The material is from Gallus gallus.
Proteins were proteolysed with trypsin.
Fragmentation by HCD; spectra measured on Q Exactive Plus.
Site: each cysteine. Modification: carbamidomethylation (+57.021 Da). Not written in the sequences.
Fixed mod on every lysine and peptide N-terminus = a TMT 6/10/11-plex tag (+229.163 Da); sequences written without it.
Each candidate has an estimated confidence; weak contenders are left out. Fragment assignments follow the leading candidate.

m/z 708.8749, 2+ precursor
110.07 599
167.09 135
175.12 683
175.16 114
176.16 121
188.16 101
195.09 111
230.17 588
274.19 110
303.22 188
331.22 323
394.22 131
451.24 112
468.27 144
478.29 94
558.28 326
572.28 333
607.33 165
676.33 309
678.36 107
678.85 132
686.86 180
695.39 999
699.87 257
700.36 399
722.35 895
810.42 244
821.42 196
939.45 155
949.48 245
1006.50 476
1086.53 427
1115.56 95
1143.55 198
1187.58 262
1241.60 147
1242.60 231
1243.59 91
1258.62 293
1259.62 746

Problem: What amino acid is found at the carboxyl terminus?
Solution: That is arginine (R).

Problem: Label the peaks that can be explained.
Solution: 175.12: y1+; 274.19: y2+; 468.27: y4+; 695.39: y6+; 810.42: y7+; 1086.53: y9+; 331.22: b1+; 478.29: b2+; 607.33: b3+; 722.35: b4+; 821.42: b5+; 949.48: b6+; 1006.50: b7+; 1143.55: b8+; 572.28: b8++; 394.22: y3-NH3+; 451.24: y4-NH3+; 678.36: y6-NH3+; 303.22: a1+; 1115.56: a8+; 699.87: precursor-H2O++; 700.36: precursor-NH3++; 167.09: int. GH-CO; 195.09: int. GH; 110.07: Imm-H; 230.17: tag ion

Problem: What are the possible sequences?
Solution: TFEDVQGHVR
Est. probability: 99%
Also possible: none in contention

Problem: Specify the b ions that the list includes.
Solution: b1, b2, b3, b4, b5, b6, b7 and b8.

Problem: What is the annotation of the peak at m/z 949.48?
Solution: m/z 949.48 is assigned as b6+, that is, the first 6 residues (TFEDVQ), charge 1+.

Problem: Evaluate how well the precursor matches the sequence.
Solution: We calculate m/z 708.8753, so the error is -0.5 ppm.